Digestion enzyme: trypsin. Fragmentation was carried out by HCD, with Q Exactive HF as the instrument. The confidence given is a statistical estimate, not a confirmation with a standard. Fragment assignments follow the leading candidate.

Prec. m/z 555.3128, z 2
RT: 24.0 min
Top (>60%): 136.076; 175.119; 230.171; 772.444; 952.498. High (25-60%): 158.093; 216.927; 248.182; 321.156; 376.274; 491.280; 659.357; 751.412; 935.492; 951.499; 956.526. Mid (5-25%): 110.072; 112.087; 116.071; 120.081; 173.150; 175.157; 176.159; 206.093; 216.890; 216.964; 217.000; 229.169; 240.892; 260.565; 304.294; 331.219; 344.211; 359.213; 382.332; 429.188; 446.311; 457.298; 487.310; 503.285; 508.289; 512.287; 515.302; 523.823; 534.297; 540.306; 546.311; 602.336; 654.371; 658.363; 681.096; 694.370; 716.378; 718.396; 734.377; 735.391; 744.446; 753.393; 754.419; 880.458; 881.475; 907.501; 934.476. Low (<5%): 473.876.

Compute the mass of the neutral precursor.
The m/z less the proton mass (1.00728), all multiplied by 2, is 1108.611 Da.

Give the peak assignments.
175.12 -> y1 +R, 508.29 -> y4 +GLY, 751.41 -> y7 +GVS, 359.21 -> b1 +(+229.16)-E, 515.30 -> b3 +GV, 602.34 -> b4 +S, 659.36 -> b5 +G, 772.44 -> b6 +L, 158.09 -> y1-NH3, 321.16 -> y2-NH3, 331.22 -> a1, 487.31 -> a3, 744.45 -> a6, 546.31 -> parent-H2O++, 112.09 -> immonium R-NH3, 136.08 -> immonium Y, 230.17 -> intact tag

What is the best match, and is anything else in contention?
{"(+229.16)-EGVSGLYR": 0.98}

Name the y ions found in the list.
y1, y4 and y7.